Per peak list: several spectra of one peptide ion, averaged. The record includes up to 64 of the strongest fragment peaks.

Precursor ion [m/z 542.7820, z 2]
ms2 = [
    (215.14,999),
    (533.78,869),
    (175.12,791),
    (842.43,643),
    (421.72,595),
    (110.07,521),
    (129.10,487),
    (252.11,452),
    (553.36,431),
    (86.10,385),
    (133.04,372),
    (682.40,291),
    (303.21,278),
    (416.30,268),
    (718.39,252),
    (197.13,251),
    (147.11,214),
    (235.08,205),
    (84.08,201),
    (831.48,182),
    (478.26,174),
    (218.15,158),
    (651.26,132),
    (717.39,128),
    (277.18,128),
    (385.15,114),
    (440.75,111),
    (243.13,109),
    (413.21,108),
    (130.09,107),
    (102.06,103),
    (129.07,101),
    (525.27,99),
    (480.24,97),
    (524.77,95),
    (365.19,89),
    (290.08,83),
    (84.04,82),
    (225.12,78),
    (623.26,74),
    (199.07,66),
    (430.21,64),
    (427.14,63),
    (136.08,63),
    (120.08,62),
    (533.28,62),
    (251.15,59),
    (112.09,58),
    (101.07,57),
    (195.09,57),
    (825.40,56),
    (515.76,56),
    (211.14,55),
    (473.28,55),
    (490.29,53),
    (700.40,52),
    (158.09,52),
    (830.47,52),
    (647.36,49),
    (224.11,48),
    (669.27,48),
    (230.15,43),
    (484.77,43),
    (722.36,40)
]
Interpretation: EIC(+57.02)EHLKR (confident, 99%)
Modified residues: carbamidomethylation on C3 | Elemental formula: C45H77N15O14S | Calculated monoisotopic mass: 1083.5495 Da | Bond coverage: 7 of 7 | Protein: Glycerol kinase (glpK, P0A6F3) | Organism: Escherichia coli | Residues the ladder does not order: none
Peak annotations:
ion	m/z
y1	175.12
y2	303.21
y3	416.30
y4	553.36
y4++	277.18
y5	682.40
y6	842.43
y6++	421.72
y7++	478.26
b2	243.13
b5	669.27
y1-NH3	158.09
y6-NH3	825.40
y6-NH3++	413.21
b2-H2O	225.12
b3-H2O	385.15
b5-H2O	651.26
a1	102.06
a2	215.14
parent-H2O++	533.78
internal HL	251.15
internal C(+57.02)E	290.08
internal C(+57.02)EH	427.14
imm(E-H2O)	84.04
imm(K-NH3)	84.08
imm(L/I)	86.10
imm(H)	110.07
imm(R-NH3)	112.09
imm(C(cam))	133.04

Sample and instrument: The biological material was derived from Escherichia coli. The technique used to fragment the peptides was HCD.